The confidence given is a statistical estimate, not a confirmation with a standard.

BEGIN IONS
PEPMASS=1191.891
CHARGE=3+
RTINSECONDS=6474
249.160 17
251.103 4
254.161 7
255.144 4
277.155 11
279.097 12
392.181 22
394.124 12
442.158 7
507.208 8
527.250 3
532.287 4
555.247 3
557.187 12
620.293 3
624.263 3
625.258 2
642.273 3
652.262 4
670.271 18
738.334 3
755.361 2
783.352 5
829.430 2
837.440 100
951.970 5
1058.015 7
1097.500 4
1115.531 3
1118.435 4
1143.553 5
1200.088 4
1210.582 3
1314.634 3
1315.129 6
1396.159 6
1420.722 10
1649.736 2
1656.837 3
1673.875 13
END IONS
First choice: IYDYDIYNDLGNPDGGDPRPIIGGSSNYPYPR
Certainty: fairly confident
Other contenders: -
PTMs: none
Elemental formula: C160H229N41O53
Calculated mass: 3572.6484 Da
Intensity explained: 94%
Bond coverage: 15 of 31
Source protein: Lipoxygenase (VLXC, A0A0R0IYE6)
Species: Glycine max
Measured neutral mass: 3572.651 Da
Residues whose order the peaks leave open: I1-Y2, N8-D9, G11-N12, P13-D14, G15-D17, P18-R19, P20-I21, G23-Y28, P29-R32
Peak identities: 837.440 is y15++; 392.181 is b3; 670.271 is b5; 249.160 is a2; 1673.875 is y15; 557.187 is YDYD internal; 394.124 is DYD internal; 279.097 is YD internal; 277.155 is b2; 1420.722 is y13; 507.208 is DYDI internal; 254.161 is y2-H2O; 442.158 is YDY internal; 1058.015 is y20++; 1315.129 is y25++ M+1; 1396.159 is y26++; 951.970 is y18++; 1143.553 is y22++; 783.352 is b6; 251.103 is YD-CO internal; 1097.500 is y10; 1200.088 is y23++; 255.144 is y2-NH3; 532.287 is y4; 652.262 is b5-H2O; 1314.634 is y25++; 1656.837 is y15-NH3; 555.247 is b4; 642.273 is a5; 1210.582 is y11; 527.250 is a4; 755.361 is a6

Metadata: Derived from Glycine max. Leaf protein extracted with a plant total protein kit after methanol/acetone washes, tryptic digestion, shotgun LC-MS/MS on Orbitrap, Mascot search against soybean RefSeq. Conditions of this sample: material: leaf; setting: growth chamber, vermiculite; time: 28 days after planting. Peptides were generated by digestion with trypsin. Spectra from Q Exactive HF.